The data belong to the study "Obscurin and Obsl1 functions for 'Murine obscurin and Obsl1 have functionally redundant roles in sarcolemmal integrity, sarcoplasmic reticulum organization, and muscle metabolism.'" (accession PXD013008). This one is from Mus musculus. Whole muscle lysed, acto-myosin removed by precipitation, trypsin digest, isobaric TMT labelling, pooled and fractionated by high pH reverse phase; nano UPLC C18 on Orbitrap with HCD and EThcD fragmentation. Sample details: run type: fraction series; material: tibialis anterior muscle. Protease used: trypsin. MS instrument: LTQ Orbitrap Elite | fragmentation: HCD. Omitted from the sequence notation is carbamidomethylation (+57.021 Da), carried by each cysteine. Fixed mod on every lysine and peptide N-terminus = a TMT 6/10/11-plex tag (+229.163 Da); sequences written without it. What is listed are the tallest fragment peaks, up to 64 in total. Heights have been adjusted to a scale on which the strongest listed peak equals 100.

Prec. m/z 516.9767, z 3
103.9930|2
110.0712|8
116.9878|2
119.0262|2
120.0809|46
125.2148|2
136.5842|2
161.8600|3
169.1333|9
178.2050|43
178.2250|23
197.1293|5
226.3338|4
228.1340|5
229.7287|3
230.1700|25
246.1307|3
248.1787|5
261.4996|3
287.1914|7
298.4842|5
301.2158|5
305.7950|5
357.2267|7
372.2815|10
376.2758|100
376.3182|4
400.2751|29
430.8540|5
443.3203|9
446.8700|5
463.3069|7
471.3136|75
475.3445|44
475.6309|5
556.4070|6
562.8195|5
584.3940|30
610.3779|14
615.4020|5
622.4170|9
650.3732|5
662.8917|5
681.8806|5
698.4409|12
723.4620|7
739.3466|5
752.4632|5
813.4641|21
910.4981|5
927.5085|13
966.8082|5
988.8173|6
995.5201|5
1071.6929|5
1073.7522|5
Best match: GIALNDNFVK
How sure: very strong, 99%
Calculated mass: 1547.9077 Da; Bond coverage: 9 of 9; Cleavage: one end was not made by the enzyme
Peak assignments: y1 +K 376.2758, y2 +V 475.3445, y3 +F 622.4170, b1 +G 287.1914, b2 +I 400.2751, b3 +A 471.3136, b4 +L 584.3940, b5 +N 698.4409, b6 +D 813.4641, b7 +N 927.5085, a2 372.2815, a3 443.3203, int. LN 228.1340, immonium F 120.0809, tag ion 230.1700